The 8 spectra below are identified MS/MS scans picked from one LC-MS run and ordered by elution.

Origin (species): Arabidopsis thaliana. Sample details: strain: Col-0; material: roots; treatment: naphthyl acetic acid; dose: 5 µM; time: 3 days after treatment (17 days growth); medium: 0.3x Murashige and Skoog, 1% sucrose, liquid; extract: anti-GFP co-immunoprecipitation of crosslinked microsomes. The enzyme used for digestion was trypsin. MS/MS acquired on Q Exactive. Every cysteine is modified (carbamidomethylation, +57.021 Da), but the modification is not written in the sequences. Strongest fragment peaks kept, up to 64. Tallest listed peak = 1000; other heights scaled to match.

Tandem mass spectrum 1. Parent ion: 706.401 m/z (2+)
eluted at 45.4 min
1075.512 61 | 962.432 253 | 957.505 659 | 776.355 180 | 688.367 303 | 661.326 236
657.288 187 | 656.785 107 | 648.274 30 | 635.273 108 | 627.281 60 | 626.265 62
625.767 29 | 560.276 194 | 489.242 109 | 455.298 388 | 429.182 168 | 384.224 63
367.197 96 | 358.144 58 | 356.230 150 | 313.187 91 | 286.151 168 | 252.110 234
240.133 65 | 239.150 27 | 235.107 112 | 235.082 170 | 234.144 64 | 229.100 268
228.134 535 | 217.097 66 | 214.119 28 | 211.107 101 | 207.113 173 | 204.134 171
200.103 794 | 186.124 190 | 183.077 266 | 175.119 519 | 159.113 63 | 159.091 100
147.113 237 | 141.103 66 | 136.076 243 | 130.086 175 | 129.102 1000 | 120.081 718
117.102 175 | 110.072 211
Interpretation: VQKVPATPMEALK
Match probability: 90%
Share of listed intensity explained: 37% | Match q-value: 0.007
Explained peaks:
1075.512 61 <n/a> | 962.432 253 <n/a> | 957.505 659 <y9> | 776.355 180 <n/a> | 688.367 303 <y6> | 661.326 236 <n/a>
657.288 187 <n/a> | 656.785 107 <n/a> | 648.274 30 <n/a> | 635.273 108 <n/a> | 627.281 60 <int PATPME> | 626.265 62 <n/a>
625.767 29 <n/a> | 560.276 194 <n/a> | 489.242 109 <n/a> | 455.298 388 <b4> | 429.182 168 <int PMEA> | 384.224 63 <n/a>
367.197 96 <int PATP> | 358.144 58 <int PME> | 356.230 150 <b3> | 313.187 91 <n/a> | 286.151 168 <n/a> | 252.110 234 <n/a>
240.133 65 <n/a> | 239.150 27 <n/a> | 235.107 112 <n/a> | 235.082 170 <n/a> | 234.144 64 <n/a> | 229.100 268 <n/a>
228.134 535 <b2> | 217.097 66 <n/a> | 214.119 28 <n/a> | 211.107 101 <b2-NH3> | 207.113 173 <n/a> | 204.134 171 <n/a>
200.103 794 <n/a> | 186.124 190 <n/a> | 183.077 266 <n/a> | 175.119 519 <n/a> | 159.113 63 <n/a> | 159.091 100 <n/a>
147.113 237 <y1> | 141.103 66 <n/a> | 136.076 243 <n/a> | 130.086 175 <y1-NH3> | 129.102 1000 <y1-H2O> | 120.081 718 <n/a>
117.102 175 <n/a> | 110.072 211 <n/a>

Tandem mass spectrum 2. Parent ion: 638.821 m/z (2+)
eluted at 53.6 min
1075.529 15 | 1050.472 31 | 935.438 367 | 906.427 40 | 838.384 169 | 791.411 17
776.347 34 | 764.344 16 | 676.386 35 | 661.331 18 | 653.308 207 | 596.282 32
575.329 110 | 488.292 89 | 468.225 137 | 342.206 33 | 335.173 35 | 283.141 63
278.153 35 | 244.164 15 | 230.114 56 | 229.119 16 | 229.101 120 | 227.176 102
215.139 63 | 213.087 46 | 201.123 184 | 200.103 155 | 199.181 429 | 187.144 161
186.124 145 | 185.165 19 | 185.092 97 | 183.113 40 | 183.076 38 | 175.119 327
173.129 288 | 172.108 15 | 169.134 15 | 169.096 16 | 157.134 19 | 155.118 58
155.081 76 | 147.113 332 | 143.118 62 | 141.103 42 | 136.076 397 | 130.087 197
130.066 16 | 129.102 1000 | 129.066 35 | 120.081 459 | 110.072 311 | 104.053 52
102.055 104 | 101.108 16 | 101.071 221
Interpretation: ILDPGQGGGFGMK
Match probability: 99%
Share of listed intensity explained: 54% | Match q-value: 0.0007
Explained peaks:
1075.529 15 <n/a> | 1050.472 31 <y11> | 935.438 367 <y10> | 906.427 40 <n/a> | 838.384 169 <y9> | 791.411 17 <n/a>
776.347 34 <n/a> | 764.344 16 <y8-NH3> | 676.386 35 <n/a> | 661.331 18 <n/a> | 653.308 207 <y7> | 596.282 32 <y6>
575.329 110 <n/a> | 488.292 89 <n/a> | 468.225 137 <y10++> | 342.206 33 <b3> | 335.173 35 <y3> | 283.141 63 <int PGQ>
278.153 35 <y2> | 244.164 15 <n/a> | 230.114 56 <n/a> | 229.119 16 <n/a> | 229.101 120 <n/a> | 227.176 102 <b2>
215.139 63 <n/a> | 213.087 46 <n/a> | 201.123 184 <n/a> | 200.103 155 <n/a> | 199.181 429 <a2> | 187.144 161 <n/a>
186.124 145 <n/a> | 185.165 19 <n/a> | 185.092 97 <n/a> | 183.113 40 <n/a> | 183.076 38 <n/a> | 175.119 327 <n/a>
173.129 288 <n/a> | 172.108 15 <n/a> | 169.134 15 <n/a> | 169.096 16 <n/a> | 157.134 19 <n/a> | 155.118 58 <n/a>
155.081 76 <n/a> | 147.113 332 <y1> | 143.118 62 <n/a> | 141.103 42 <n/a> | 136.076 397 <n/a> | 130.087 197 <y1-NH3>
130.066 16 <n/a> | 129.102 1000 <y1-H2O> | 129.066 35 <n/a> | 120.081 459 <F immonium> | 110.072 311 <n/a> | 104.053 52 <M immonium>
102.055 104 <n/a> | 101.108 16 <K immonium> | 101.071 221 <Q immonium>

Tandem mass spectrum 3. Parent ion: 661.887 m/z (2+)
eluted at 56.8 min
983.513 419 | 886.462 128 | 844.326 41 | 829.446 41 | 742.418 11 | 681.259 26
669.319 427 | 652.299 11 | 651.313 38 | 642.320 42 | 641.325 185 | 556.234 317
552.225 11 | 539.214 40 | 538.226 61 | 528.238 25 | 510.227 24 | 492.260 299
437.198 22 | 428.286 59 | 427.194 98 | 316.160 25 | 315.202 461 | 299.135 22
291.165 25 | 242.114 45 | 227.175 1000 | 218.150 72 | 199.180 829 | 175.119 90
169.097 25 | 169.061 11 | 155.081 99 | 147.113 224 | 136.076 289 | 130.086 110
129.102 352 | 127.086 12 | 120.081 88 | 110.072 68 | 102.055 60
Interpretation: ILIPGSGQEIPAK
Match probability: 99%
Share of listed intensity explained: 75% | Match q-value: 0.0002
Explained peaks:
983.513 419 <y10> | 886.462 128 <y9> | 844.326 41 <n/a> | 829.446 41 <y8> | 742.418 11 <n/a> | 681.259 26 <n/a>
669.319 427 <n/a> | 652.299 11 <n/a> | 651.313 38 <n/a> | 642.320 42 <n/a> | 641.325 185 <n/a> | 556.234 317 <int PGSGQE>
552.225 11 <n/a> | 539.214 40 <n/a> | 538.226 61 <n/a> | 528.238 25 <n/a> | 510.227 24 <n/a> | 492.260 299 <y10++>
437.198 22 <n/a> | 428.286 59 <y4> | 427.194 98 <int PGSGQ> | 316.160 25 <n/a> | 315.202 461 <y3> | 299.135 22 <int PGSG>
291.165 25 <n/a> | 242.114 45 <int PGS> | 227.175 1000 <b2> | 218.150 72 <y2> | 199.180 829 <a2> | 175.119 90 <n/a>
169.097 25 <int PA> | 169.061 11 <n/a> | 155.081 99 <int PG> | 147.113 224 <y1> | 136.076 289 <n/a> | 130.086 110 <y1-NH3>
129.102 352 <y1-H2O> | 127.086 12 <int PG-CO> | 120.081 88 <n/a> | 110.072 68 <n/a> | 102.055 60 <E immonium>

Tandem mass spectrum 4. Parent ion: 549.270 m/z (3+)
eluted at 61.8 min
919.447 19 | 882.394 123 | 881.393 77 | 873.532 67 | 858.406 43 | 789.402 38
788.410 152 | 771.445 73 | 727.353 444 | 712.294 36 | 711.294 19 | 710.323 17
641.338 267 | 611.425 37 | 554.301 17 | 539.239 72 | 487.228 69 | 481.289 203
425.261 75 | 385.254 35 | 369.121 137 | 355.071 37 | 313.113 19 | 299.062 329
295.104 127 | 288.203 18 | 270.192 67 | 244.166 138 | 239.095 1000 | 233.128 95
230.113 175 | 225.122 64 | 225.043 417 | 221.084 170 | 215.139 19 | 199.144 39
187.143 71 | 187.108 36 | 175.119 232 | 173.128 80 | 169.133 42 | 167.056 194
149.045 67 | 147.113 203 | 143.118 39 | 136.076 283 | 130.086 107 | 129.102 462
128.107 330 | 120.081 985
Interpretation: RLPNMDMFSEHLR
Match probability: 99%
Share of listed intensity explained: 32% | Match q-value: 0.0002
Explained peaks:
919.447 19 <y7> | 882.394 123 <n/a> | 881.393 77 <n/a> | 873.532 67 <n/a> | 858.406 43 <b7> | 789.402 38 <n/a>
788.410 152 <y6> | 771.445 73 <n/a> | 727.353 444 <b6> | 712.294 36 <n/a> | 711.294 19 <n/a> | 710.323 17 <b6-NH3>
641.338 267 <y5> | 611.425 37 <n/a> | 554.301 17 <y4> | 539.239 72 <n/a> | 487.228 69 <n/a> | 481.289 203 <b4>
425.261 75 <y3> | 385.254 35 <n/a> | 369.121 137 <n/a> | 355.071 37 <n/a> | 313.113 19 <n/a> | 299.062 329 <n/a>
295.104 127 <n/a> | 288.203 18 <y2> | 270.192 67 <b2> | 244.166 138 <n/a> | 239.095 1000 <n/a> | 233.128 95 <n/a>
230.113 175 <n/a> | 225.122 64 <n/a> | 225.043 417 <n/a> | 221.084 170 <n/a> | 215.139 19 <n/a> | 199.144 39 <n/a>
187.143 71 <n/a> | 187.108 36 <n/a> | 175.119 232 <y1> | 173.128 80 <n/a> | 169.133 42 <n/a> | 167.056 194 <n/a>
149.045 67 <n/a> | 147.113 203 <n/a> | 143.118 39 <n/a> | 136.076 283 <n/a> | 130.086 107 <n/a> | 129.102 462 <n/a>
128.107 330 <n/a> | 120.081 985 <F immonium>

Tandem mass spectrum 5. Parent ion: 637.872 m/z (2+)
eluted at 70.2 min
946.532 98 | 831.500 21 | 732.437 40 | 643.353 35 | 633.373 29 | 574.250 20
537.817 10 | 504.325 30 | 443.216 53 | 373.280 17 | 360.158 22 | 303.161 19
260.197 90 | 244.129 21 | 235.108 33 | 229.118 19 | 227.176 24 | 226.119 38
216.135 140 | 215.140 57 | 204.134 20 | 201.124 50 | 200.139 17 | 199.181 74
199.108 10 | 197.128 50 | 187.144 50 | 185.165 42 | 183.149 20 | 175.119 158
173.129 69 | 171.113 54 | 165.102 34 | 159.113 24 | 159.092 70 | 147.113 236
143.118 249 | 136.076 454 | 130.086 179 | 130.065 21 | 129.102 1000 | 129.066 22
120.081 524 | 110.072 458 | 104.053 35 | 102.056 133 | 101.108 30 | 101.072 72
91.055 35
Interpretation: ISKDVVEMLLK
Match probability: 99%
Share of listed intensity explained: 42% | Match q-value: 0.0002
Explained peaks:
946.532 98 <y8> | 831.500 21 <y7> | 732.437 40 <y6> | 643.353 35 <n/a> | 633.373 29 <y5> | 574.250 20 <n/a>
537.817 10 <y9++> | 504.325 30 <y4> | 443.216 53 <b8-NH3++> | 373.280 17 <y3> | 360.158 22 <n/a> | 303.161 19 <n/a>
260.197 90 <y2> | 244.129 21 <n/a> | 235.108 33 <n/a> | 229.118 19 <n/a> | 227.176 24 <n/a> | 226.119 38 <n/a>
216.135 140 <n/a> | 215.140 57 <n/a> | 204.134 20 <n/a> | 201.124 50 <b2> | 200.139 17 <n/a> | 199.181 74 <n/a>
199.108 10 <n/a> | 197.128 50 <n/a> | 187.144 50 <n/a> | 185.165 42 <n/a> | 183.149 20 <n/a> | 175.119 158 <n/a>
173.129 69 <a2> | 171.113 54 <n/a> | 165.102 34 <n/a> | 159.113 24 <n/a> | 159.092 70 <n/a> | 147.113 236 <y1>
143.118 249 <n/a> | 136.076 454 <n/a> | 130.086 179 <y1-NH3> | 130.065 21 <n/a> | 129.102 1000 <y1-H2O> | 129.066 22 <n/a>
120.081 524 <n/a> | 110.072 458 <n/a> | 104.053 35 <M immonium> | 102.056 133 <E immonium> | 101.108 30 <K immonium> | 101.072 72 <n/a>
91.055 35 <n/a>

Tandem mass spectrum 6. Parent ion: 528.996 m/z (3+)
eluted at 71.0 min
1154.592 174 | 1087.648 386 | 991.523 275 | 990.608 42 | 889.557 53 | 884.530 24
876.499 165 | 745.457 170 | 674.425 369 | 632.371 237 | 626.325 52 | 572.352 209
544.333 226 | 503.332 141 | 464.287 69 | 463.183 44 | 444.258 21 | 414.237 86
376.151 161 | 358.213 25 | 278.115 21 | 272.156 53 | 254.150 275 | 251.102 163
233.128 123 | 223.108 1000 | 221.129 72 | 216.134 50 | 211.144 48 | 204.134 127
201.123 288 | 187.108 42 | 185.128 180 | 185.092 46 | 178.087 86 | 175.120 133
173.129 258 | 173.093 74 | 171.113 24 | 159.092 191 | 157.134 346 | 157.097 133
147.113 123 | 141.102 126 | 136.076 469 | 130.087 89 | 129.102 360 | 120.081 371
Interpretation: LASLLPTSKPIFLGK
Match probability: 99%
Share of listed intensity explained: 39% | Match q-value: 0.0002
Explained peaks:
1154.592 174 <n/a> | 1087.648 386 <y10> | 991.523 275 <n/a> | 990.608 42 <y9> | 889.557 53 <y8> | 884.530 24 <n/a>
876.499 165 <n/a> | 745.457 170 <n/a> | 674.425 369 <y6> | 632.371 237 <n/a> | 626.325 52 <n/a> | 572.352 209 <n/a>
544.333 226 <y10++> | 503.332 141 <n/a> | 464.287 69 <y4> | 463.183 44 <n/a> | 444.258 21 <n/a> | 414.237 86 <int PTSK>
376.151 161 <n/a> | 358.213 25 <int PIF> | 278.115 21 <n/a> | 272.156 53 <b3> | 254.150 275 <b3-H2O> | 251.102 163 <n/a>
233.128 123 <n/a> | 223.108 1000 <n/a> | 221.129 72 <n/a> | 216.134 50 <n/a> | 211.144 48 <n/a> | 204.134 127 <y2>
201.123 288 <n/a> | 187.108 42 <y2-NH3> | 185.128 180 <b2> | 185.092 46 <n/a> | 178.087 86 <n/a> | 175.120 133 <n/a>
173.129 258 <n/a> | 173.093 74 <n/a> | 171.113 24 <n/a> | 159.092 191 <n/a> | 157.134 346 <a2> | 157.097 133 <n/a>
147.113 123 <y1> | 141.102 126 <n/a> | 136.076 469 <n/a> | 130.087 89 <y1-NH3> | 129.102 360 <y1-H2O> | 120.081 371 <F immonium>

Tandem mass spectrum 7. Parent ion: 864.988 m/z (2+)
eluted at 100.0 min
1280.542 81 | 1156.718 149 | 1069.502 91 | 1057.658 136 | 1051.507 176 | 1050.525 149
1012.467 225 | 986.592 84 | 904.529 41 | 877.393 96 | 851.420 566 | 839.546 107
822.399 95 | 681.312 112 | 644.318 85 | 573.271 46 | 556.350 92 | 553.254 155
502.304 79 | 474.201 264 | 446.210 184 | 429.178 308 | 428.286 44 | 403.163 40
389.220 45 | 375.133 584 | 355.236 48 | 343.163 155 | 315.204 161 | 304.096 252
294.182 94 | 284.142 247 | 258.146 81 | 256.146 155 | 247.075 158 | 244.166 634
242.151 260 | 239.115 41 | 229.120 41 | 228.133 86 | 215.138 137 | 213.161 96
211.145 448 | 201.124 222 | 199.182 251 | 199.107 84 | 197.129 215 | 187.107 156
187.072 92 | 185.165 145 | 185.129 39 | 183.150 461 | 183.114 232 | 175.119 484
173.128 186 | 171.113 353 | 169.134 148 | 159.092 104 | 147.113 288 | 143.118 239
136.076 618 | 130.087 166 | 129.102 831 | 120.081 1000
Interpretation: AGMDVVVAFGLLQLAPK
Match probability: 99%
Share of listed intensity explained: 38% | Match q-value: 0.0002 | Protein's organism: Arabidopsis thaliana
Explained peaks:
1280.542 81 <n/a> | 1156.718 149 <y11> | 1069.502 91 <n/a> | 1057.658 136 <y10> | 1051.507 176 <n/a> | 1050.525 149 <n/a>
1012.467 225 <n/a> | 986.592 84 <y9> | 904.529 41 <n/a> | 877.393 96 <n/a> | 851.420 566 <n/a> | 839.546 107 <y8>
822.399 95 <n/a> | 681.312 112 <n/a> | 644.318 85 <n/a> | 573.271 46 <b6> | 556.350 92 <y5> | 553.254 155 <n/a>
502.304 79 <n/a> | 474.201 264 <b5> | 446.210 184 <a5> | 429.178 308 <n/a> | 428.286 44 <y4> | 403.163 40 <int GMDV>
389.220 45 <int AFGL> | 375.133 584 <b4> | 355.236 48 <int LLQ> | 343.163 155 <n/a> | 315.204 161 <y3> | 304.096 252 <int GMD>
294.182 94 <n/a> | 284.142 247 <n/a> | 258.146 81 <n/a> | 256.146 155 <n/a> | 247.075 158 <n/a> | 244.166 634 <y2>
242.151 260 <n/a> | 239.115 41 <n/a> | 229.120 41 <n/a> | 228.133 86 <n/a> | 215.138 137 <n/a> | 213.161 96 <n/a>
211.145 448 <n/a> | 201.124 222 <n/a> | 199.182 251 <n/a> | 199.107 84 <n/a> | 197.129 215 <n/a> | 187.107 156 <n/a>
187.072 92 <n/a> | 185.165 145 <n/a> | 185.129 39 <n/a> | 183.150 461 <n/a> | 183.114 232 <n/a> | 175.119 484 <n/a>
173.128 186 <n/a> | 171.113 353 <n/a> | 169.134 148 <n/a> | 159.092 104 <n/a> | 147.113 288 <y1> | 143.118 239 <n/a>
136.076 618 <n/a> | 130.087 166 <y1-NH3> | 129.102 831 <y1-H2O> | 120.081 1000 <F immonium>

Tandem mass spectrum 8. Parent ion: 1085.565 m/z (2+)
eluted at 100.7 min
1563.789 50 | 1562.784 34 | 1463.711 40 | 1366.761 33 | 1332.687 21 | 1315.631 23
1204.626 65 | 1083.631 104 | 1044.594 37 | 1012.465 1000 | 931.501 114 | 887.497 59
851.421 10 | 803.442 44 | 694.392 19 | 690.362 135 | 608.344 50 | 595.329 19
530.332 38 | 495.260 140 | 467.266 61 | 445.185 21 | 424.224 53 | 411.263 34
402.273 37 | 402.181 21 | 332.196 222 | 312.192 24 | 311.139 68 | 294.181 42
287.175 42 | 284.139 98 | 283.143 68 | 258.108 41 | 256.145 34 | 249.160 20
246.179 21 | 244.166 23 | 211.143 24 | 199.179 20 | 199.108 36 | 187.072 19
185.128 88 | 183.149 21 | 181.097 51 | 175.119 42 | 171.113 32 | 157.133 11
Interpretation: ALFYIVMQCLGAICGAGVVK
Match probability: 99%
Share of listed intensity explained: 39% | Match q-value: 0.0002 | Protein's organism: Arabidopsis thaliana
Explained peaks:
1563.789 50 <y15 M+1> | 1562.784 34 <y15> | 1463.711 40 <y14> | 1366.761 33 <n/a> | 1332.687 21 <y13> | 1315.631 23 <y13-NH3>
1204.626 65 <y12> | 1083.631 104 <n/a> | 1044.594 37 <y11> | 1012.465 1000 <n/a> | 931.501 114 <y10> | 887.497 59 <n/a>
851.421 10 <n/a> | 803.442 44 <y8> | 694.392 19 <n/a> | 690.362 135 <y7> | 608.344 50 <b5> | 595.329 19 <n/a>
530.332 38 <y6> | 495.260 140 <b4> | 467.266 61 <a4> | 445.185 21 <n/a> | 424.224 53 <int LFY> | 411.263 34 <n/a>
402.273 37 <y4> | 402.181 21 <int QCL> | 332.196 222 <b3> | 312.192 24 <n/a> | 311.139 68 <n/a> | 294.181 42 <n/a>
287.175 42 <n/a> | 284.139 98 <n/a> | 283.143 68 <n/a> | 258.108 41 <n/a> | 256.145 34 <n/a> | 249.160 20 <n/a>
246.179 21 <y2> | 244.166 23 <n/a> | 211.143 24 <n/a> | 199.179 20 <n/a> | 199.108 36 <n/a> | 187.072 19 <n/a>
185.128 88 <b2> | 183.149 21 <n/a> | 181.097 51 <n/a> | 175.119 42 <n/a> | 171.113 32 <n/a> | 157.133 11 <a2>